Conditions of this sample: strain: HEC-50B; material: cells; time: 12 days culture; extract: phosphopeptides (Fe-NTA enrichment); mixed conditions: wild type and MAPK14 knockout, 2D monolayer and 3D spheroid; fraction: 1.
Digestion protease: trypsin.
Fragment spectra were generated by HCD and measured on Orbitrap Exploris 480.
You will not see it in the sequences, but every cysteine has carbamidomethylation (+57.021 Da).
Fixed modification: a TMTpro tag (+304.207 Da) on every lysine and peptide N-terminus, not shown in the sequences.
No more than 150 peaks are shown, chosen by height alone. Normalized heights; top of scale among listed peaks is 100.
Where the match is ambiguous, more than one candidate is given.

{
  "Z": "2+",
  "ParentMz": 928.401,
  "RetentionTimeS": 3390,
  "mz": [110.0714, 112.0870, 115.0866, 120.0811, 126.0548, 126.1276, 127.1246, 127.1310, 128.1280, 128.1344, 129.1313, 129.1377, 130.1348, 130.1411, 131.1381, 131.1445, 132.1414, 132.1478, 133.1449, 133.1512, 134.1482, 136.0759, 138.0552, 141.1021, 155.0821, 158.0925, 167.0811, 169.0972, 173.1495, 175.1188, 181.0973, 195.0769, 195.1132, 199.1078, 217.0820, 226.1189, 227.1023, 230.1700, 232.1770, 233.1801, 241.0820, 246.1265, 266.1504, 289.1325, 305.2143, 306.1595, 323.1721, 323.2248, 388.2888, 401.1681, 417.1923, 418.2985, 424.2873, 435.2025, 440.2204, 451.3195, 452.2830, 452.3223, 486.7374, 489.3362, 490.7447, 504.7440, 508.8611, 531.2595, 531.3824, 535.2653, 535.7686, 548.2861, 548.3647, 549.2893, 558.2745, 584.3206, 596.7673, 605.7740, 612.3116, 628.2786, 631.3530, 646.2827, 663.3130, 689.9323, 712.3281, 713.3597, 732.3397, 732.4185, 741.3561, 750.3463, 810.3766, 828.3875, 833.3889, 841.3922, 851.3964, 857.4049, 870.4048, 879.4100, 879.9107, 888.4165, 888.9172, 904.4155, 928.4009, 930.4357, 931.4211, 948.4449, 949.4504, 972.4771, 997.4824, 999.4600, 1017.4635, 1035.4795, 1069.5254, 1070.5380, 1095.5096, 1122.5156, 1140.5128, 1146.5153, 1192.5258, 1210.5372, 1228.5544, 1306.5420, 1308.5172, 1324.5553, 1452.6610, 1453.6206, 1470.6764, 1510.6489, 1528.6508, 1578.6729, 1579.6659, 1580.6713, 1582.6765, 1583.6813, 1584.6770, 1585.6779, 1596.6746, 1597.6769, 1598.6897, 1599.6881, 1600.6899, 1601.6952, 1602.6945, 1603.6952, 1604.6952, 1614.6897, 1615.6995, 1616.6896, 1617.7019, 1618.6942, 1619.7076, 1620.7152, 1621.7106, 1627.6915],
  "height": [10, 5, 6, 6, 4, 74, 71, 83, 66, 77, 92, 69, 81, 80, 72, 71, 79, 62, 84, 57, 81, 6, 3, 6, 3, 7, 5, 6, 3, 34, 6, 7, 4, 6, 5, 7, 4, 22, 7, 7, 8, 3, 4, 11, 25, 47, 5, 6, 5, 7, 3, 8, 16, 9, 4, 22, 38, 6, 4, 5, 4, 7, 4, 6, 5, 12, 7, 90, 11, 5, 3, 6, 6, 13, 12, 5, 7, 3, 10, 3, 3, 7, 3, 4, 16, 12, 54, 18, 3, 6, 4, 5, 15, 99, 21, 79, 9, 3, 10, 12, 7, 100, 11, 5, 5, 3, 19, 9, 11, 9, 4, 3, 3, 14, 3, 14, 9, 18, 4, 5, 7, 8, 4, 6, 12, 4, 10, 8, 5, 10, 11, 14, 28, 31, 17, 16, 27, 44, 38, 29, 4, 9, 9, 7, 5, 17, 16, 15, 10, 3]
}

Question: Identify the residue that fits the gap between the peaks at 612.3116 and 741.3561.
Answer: Peak-to-peak difference 129.0445; matches glutamate (E), residue mass 129.0426.

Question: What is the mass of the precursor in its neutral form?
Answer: The neutral mass is 1854.787 Da, from (m/z − 1.00728) × 2.

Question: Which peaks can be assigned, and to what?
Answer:
y1: 175.12
y2: 306.16
y3: 435.20
y4: 548.29
y5: 663.31
y6: 750.35
y7: 851.40
y8: 948.44
b1: 452.28
b2: 612.31
b3: 741.36
b8: 1308.52
y1-NH3: 158.09
y2-NH3: 289.13
y3-H2O: 417.19
y4-NH3: 531.26
y5-NH3: 646.28
y6-H2O: 732.34
y7-H2O: 833.39
y8-H2O: 930.44
y8-NH3: 931.42
y9-H3PO4: 1017.46
y10-H3PO4: 1146.52
y11-H3PO4: 1306.54
b4-H3PO4: 810.38
b7-H3PO4: 1095.51
b8-H3PO4: 1210.54
b10-H3PO4: 1452.66
a1: 424.29
a2: 584.32
a3: 713.36
precursor-H3PO4++: 879.41
precursor++: 928.40
internal PT-H2O: 181.10
internal PT: 199.11
internal PTSD: 401.17
imm. R-NH3: 112.09
imm. F: 120.08
whole tag: 305.21
tag reporter: 126.13
tag reporter: 127.12
tag reporter: 127.13
tag reporter: 128.13
tag reporter: 128.13
tag reporter: 129.13
tag reporter: 129.14
tag reporter: 130.13
tag reporter: 130.14
tag reporter: 131.14
tag reporter: 131.14
tag reporter: 132.14
tag reporter: 132.15
tag reporter: 133.14
tag reporter: 133.15
tag reporter: 134.15
y4 13C: 549.29
precursor-H3PO4++ 13C: 879.91
y8 13C: 949.45

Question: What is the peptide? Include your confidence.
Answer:
1. FCES[Phospho]PTSDLEMR (99%)

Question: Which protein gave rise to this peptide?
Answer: Zinc finger protein 608 (ZNF608, Q9ULD9), residues 418 to 429.

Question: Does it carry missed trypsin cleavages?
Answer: None present.